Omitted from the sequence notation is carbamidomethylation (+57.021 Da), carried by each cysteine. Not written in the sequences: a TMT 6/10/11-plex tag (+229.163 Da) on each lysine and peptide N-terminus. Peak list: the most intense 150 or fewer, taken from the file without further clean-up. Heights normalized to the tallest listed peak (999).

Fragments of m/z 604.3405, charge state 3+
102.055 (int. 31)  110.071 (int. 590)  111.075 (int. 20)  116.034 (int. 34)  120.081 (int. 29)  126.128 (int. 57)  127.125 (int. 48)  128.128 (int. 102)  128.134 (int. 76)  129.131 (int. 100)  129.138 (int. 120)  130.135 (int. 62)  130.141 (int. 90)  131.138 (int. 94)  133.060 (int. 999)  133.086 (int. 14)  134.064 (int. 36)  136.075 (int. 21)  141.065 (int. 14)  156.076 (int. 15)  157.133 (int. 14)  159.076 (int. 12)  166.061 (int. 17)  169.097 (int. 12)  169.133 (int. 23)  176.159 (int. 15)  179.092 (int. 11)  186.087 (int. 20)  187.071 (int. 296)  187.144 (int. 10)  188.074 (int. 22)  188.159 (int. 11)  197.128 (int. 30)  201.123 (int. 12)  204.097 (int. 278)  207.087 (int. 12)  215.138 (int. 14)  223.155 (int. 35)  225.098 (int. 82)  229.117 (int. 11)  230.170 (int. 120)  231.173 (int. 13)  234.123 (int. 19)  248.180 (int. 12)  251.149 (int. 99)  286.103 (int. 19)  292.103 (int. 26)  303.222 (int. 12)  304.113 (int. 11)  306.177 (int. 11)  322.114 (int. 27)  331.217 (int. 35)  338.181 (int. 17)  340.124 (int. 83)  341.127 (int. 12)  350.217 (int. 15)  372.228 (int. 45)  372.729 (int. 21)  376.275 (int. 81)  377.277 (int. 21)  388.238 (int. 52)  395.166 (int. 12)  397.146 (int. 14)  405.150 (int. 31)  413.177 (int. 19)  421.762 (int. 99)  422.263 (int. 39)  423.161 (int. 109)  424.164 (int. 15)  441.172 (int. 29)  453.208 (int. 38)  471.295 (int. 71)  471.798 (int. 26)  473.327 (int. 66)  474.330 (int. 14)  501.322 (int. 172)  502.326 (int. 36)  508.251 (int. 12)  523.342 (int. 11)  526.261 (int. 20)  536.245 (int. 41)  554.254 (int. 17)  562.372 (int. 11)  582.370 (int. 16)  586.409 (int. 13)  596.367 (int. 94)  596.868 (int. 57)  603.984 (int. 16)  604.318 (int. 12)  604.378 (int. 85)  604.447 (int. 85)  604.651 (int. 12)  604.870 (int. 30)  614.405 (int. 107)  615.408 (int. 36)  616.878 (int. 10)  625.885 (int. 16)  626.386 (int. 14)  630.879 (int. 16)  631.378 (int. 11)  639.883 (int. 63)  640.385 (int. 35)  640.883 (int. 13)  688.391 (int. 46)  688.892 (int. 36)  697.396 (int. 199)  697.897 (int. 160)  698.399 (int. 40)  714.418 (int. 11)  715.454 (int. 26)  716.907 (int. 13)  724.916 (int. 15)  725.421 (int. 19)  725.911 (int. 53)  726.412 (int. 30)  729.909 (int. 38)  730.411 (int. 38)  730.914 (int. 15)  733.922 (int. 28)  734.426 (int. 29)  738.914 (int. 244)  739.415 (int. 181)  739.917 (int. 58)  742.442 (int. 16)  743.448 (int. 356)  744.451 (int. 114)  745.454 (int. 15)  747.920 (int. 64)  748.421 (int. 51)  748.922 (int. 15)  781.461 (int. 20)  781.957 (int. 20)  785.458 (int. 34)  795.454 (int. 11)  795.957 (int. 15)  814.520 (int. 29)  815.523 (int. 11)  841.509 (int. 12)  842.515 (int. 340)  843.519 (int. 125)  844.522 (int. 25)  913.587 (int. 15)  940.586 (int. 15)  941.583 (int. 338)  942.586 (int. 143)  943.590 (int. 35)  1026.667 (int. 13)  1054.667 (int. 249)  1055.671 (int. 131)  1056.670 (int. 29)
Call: TGLIEVVLHSDTIAN (very strong)
Modifications: only the fixed ones; Chemical formula: C77[13C]4H136N19[15N]O26; Calculated monoisotopic mass: 1810.0039 Da; Mass error: -2.3 ppm; Intensity explained: 82%; Bond coverage: 14 of 14; Observed mass: 1810.000 Da; Order taken from the database: none
Explained peaks: 102.055 imm(E), 110.071 imm(H), 111.075 imm(H) isotope, 116.034 y(1)-NH3, 126.128 reporter ion, 127.125 reporter ion, 128.128 reporter ion, 128.134 reporter ion, 129.131 reporter ion, 129.138 reporter ion, 130.135 reporter ion, 130.141 reporter ion, 131.138 reporter ion, 133.060 y(1), 134.064 y(1) isotope, 186.087 y(2)-H2O, 187.071 y(2)-NH3, 187.144 internal TI-CO, 188.074 y(2)-NH3 isotope, 197.128 internal TI-H2O, 201.123 internal EV-CO, 204.097 y(2), 207.087 internal HS-H2O, 215.138 internal TI, 223.155 internal LH-CO, 225.098 internal HS, 229.117 internal EV, 230.170 intact tag, 231.173 intact tag isotope, 251.149 internal LH, 286.103 internal SDT-H2O, 303.222 a(1), 304.113 internal SDT, 322.114 internal HSD-H2O, 331.217 b(1), 338.181 internal LHS, 340.124 internal HSD, 341.127 internal HSD isotope, 350.217 internal VLH, 388.238 b(2), 441.172 internal HSDT, 453.208 internal LHSD, 473.327 a(3), 474.330 a(3) isotope, 501.322 b(3), 502.326 b(3) isotope, 586.409 a(4), 596.367 b(9) 2+, 596.868 b(9) 2+ isotope, 614.405 b(4), 615.408 b(4) isotope, 630.879 b(10)-H2O 2+, 631.378 b(10)-H2O 2+ isotope, 639.883 b(10) 2+, 640.385 b(10) 2+ isotope, 640.883 b(10) 2+ 2nd isotope, 688.391 b(11)-H2O 2+, 688.892 b(11)-H2O 2+ isotope, 697.396 b(11) 2+, 697.897 b(11) 2+ isotope, 698.399 b(11) 2+ 2nd isotope, 715.454 a(5), 738.914 b(12)-H2O 2+, 739.415 b(12)-H2O 2+ isotope, 739.917 b(12)-H2O 2+ 2nd isotope, 743.448 b(5), 744.451 b(5) isotope, 745.454 b(5) 2nd isotope, 747.920 b(12) 2+, 748.421 b(12) 2+ isotope, 748.922 b(12) 2+ 2nd isotope, 795.454 b(13)-H2O 2+, 795.957 b(13)-H2O 2+ isotope, 814.520 a(6), 815.523 a(6) isotope, 842.515 b(6), 843.519 b(6) isotope, 844.522 b(6) 2nd isotope, 913.587 a(7), 941.583 b(7), 942.586 b(7) isotope, 943.590 b(7) 2nd isotope, 1026.667 a(8), 1054.667 b(8), 1055.671 b(8) isotope, 1056.670 b(8) 2nd isotope

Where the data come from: The analysed material came from Mus musculus. Conditions of this sample: material: CD4+ T cell blasts; extract: streptavidin affinity purification; mixed: p110δ-AviTag vs control pull-down, unstimulated vs TCR-stimulated. Proteins were cut into peptides with trypsin. The mass spectrometer used was Q Exactive Plus, with HCD as the fragmentation method.